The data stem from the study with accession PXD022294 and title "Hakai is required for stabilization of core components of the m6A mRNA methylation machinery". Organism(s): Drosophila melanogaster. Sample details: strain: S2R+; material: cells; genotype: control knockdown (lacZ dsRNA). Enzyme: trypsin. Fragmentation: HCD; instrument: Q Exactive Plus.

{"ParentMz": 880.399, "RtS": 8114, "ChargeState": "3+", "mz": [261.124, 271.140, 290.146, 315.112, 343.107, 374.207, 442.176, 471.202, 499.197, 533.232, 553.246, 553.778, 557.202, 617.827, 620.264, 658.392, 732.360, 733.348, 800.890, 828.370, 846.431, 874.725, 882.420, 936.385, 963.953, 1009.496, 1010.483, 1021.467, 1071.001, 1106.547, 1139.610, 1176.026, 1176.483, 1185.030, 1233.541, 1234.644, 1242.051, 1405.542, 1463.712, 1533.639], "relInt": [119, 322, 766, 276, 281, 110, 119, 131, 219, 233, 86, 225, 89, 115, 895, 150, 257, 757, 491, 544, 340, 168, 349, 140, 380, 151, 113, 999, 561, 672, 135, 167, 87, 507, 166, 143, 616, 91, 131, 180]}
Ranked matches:
1) GVNC(nem)VDYYHGGDKPYLISGADDR	99%
Molecular formula: C115H167N31O39S | Explained intensity: 95% | Backbone bonds with an ion: 16 of 22 | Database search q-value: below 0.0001 | Protein: Coatomer subunit beta' (beta'COP, O62621) | Residues: 187-209 | Organism: Drosophila melanogaster | Neutral mass: 2638.175 Da | Stretches of unproven order: G1-V2, G10-D12, G19-D21, D22-R23
Peak annotations: 1021.467 -> y18++ | 620.264 -> y6 | 290.146 -> y2 | 733.348 -> y7 | 1106.547 -> y10 | 1242.051 -> y21++ | 1071.001 -> y19++ | 828.370 -> y21+++ | 1185.030 -> y20++ | 800.890 -> y15++ | 963.953 -> y17++ | 882.420 -> y16++ | 846.431 -> y8 | 271.140 -> b3 | 343.107 -> int(NC(nem)) | 315.112 -> int(NC(nem)-CO) | 732.360 -> y14++ | 533.232 -> y5 | 553.778 -> y10++ | 499.197 -> b4 | 1533.639 -> b13 | 874.725 -> precursor-NH3+++ | 1176.026 -> y20-H2O++ | 1233.541 -> y21-NH3++ | 1009.496 -> y9 | 1234.644 -> y11 | 471.202 -> a4 | 1463.712 -> y14 | 442.176 -> int(VNC(nem)) | 261.124 -> int(PY) | 617.827 -> y11++ | 374.207 -> int(PYL) | 1405.542 -> b12 | 557.202 -> int(NC(nem)VD) | 1176.483 -> b9